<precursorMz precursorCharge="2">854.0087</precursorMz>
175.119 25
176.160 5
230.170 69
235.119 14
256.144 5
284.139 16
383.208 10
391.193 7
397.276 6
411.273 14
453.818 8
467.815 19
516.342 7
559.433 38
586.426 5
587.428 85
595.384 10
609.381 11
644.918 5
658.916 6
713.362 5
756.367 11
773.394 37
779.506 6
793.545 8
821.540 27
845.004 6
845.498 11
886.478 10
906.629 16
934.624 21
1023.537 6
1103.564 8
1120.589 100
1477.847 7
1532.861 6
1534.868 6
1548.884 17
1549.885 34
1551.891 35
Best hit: (tmt)-K(tmt)PHLPWVSER
Confidence: 0.99
Mods: a TMT 6/10/11-plex tag on the N-terminus and a TMT 6/10/11-plex tag on K1
Calculated monoisotopic mass: 1706.0034 Da
Mass error: -0.3 ppm
Matched intensity: 75%
Bond coverage: 8 of 9
Protein: Paramyosin, short form (Prm, P35416)
Species: Drosophila melanogaster
Precursor neutral mass: 1706.003 Da
Residues the ladder does not order: S8-E9
Peaks accounted for:
* 175.119 = y1
* 391.193 = y3
* 773.394 = y6
* 886.478 = y7
* 1023.537 = y8
* 1120.589 = y9
* 587.428 = b1
* 821.540 = b3
* 934.624 = b4
* 516.342 = b5++
* 609.381 = b6++
* 658.916 = b7++
* 756.367 = y6-NH3
* 1103.564 = y9-NH3
* 559.433 = a1
* 793.545 = a3
* 906.629 = a4
* 845.004 = precursor-H2O++
* 845.498 = precursor-NH3++
* 235.119 = internal PH
* 256.144 = internal PW-CO
* 284.139 = internal PW
* 383.208 = internal PWV
* 230.170 = intact tag

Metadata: organism=Drosophila melanogaster. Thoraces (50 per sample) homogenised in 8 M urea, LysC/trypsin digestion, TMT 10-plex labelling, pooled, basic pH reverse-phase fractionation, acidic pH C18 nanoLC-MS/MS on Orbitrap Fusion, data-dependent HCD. The proteins were cleaved with trypsin. For these measurements the instrument was Orbitrap Fusion and fragmentation was done by HCD.